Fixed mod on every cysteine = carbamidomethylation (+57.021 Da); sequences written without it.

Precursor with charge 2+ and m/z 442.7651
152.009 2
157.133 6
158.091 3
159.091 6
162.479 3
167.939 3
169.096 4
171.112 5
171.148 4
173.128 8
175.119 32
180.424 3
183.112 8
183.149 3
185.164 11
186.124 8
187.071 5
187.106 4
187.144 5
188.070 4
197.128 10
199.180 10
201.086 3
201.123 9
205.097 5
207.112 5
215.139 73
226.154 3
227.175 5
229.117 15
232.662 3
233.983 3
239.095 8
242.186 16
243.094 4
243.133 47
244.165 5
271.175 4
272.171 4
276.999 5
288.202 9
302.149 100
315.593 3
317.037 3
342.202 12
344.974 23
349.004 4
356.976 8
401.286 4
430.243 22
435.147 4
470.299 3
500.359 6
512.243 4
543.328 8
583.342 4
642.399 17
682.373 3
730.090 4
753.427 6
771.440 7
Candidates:
* LEVLKPW	0.99
Monoisotopic mass: 883.5167 Da
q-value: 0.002
Order not fixed by the main ion series: none
Fragment matches: imm. W 159.09, internal-EV-28 201.12, y1 205.10, a2 215.14, internal-KP 226.15, internal-EV 229.12, internal-LK 242.19, b2 243.13, y4^2+ 272.17, y2 302.15, b3 342.20, y3 430.24, internal-EVLK 470.30, y4 543.33, y5 642.40, y6-18 753.43, y6 771.44

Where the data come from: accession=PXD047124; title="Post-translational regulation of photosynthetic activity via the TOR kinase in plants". Sample from Nicotiana benthamiana. Sample conditions: material: leaf; treatment: biotin labelling; time: 30 min; extract: streptavidin enrichment of biotinylated proteins. The protease here was trypsin. Data were collected with HCD fragmentation on Q Exactive.